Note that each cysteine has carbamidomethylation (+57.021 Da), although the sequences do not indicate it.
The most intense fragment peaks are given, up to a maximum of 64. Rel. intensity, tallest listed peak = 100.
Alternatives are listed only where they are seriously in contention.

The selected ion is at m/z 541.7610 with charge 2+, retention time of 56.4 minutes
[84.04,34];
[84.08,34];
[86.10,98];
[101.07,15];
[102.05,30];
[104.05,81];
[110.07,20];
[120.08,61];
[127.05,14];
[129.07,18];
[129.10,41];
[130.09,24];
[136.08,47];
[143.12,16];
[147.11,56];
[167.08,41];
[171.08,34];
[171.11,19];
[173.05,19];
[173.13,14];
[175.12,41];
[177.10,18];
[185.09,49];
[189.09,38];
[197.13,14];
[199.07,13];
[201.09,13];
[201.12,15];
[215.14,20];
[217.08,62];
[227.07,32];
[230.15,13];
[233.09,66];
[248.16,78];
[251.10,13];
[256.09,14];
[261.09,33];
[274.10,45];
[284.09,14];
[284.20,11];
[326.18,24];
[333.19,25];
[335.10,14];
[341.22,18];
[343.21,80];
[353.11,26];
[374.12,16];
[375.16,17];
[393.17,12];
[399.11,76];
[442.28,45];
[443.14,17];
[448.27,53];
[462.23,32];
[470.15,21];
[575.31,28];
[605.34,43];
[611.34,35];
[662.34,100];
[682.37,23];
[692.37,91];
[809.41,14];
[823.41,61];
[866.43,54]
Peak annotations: 175.12 y1 +R, 333.19 y3 +TG, 462.23 y4 +E, 575.31 y5 +L, 662.34 y6 +S, 809.41 y7 +F, 866.43 y8 +G, 217.08 b2 +TD, 274.10 b3 +G, 199.07 b2-H2O, 256.09 b3-H2O, 189.09 a2, 84.04 imm E-H2O, 86.10 imm L/I, 102.05 imm E, 120.08 imm F
Possible sequences:
1. TDGFSLETGR [99%]
Modified residues: none
Molecular formula: C45H71N13O18
Calculated mass: 1081.5040 Da
Mass error: +3.2 ppm
Intensity explained: 31%
From protein: calpain-2 (LOC115597148, A0A671YQ70)
Location: 566-575
Measured neutral mass: 1081.507 Da
Residues the ladder does not order: T1-D2, T8-G9
Another precursor seems to contribute: EMMSYVPAR [z=2] - 261.09 b2, 343.21 y3, 442.28 y4, 605.34 y5, 692.37 y6, 823.41 y7

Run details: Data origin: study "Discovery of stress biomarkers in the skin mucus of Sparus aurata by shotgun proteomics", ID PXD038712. The sample was obtained from Sparus aurata. Sample details: material: skin mucus; treatment: hypoxia. Protein cleavage by trypsin. Spectra were acquired on Q Exactive.